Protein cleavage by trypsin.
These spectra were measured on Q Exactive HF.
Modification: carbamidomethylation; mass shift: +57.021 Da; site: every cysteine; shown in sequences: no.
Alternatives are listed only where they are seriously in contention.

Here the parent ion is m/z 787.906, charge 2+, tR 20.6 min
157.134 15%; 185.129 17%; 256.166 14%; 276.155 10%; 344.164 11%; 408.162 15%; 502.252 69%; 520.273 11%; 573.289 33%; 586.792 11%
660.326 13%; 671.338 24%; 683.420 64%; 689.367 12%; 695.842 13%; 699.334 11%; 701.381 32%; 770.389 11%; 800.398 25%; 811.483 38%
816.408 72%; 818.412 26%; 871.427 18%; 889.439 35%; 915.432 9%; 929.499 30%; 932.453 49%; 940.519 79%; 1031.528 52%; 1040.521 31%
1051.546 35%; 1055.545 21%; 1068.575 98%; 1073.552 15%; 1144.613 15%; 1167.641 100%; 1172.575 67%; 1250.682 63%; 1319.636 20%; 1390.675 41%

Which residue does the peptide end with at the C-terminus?
Lysine (K)

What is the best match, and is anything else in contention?
AIAFDQIDKAPEEK
Estimated confidence: 0.99

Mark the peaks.
y_7 at 816.41, y_4 at 502.25, y_10 at 1172.58, y_12 at 1390.68, y_5 at 573.29, y_6 at 701.38, y_9-NH3 at 1040.52, y_8 at 929.50, b_10-H2O at 1055.55, y_11 at 1319.64, b_2 at 185.13, b_10 at 1073.55, a_2 at 157.13, b_3 at 256.17, y_11^2 at 660.33, y_12^2 at 695.84, y_9-H2O^2 at 520.27, y_10^2 at 586.79, y_2 at 276.16

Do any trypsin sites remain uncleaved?
1 altogether: after K9.

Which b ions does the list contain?
b2, b3 and b10.

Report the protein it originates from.
Elongation factor Tu (PPAR00522_LOCUS2079, A0A7S0UPJ5, Polytomella parva), residues 75 to 88.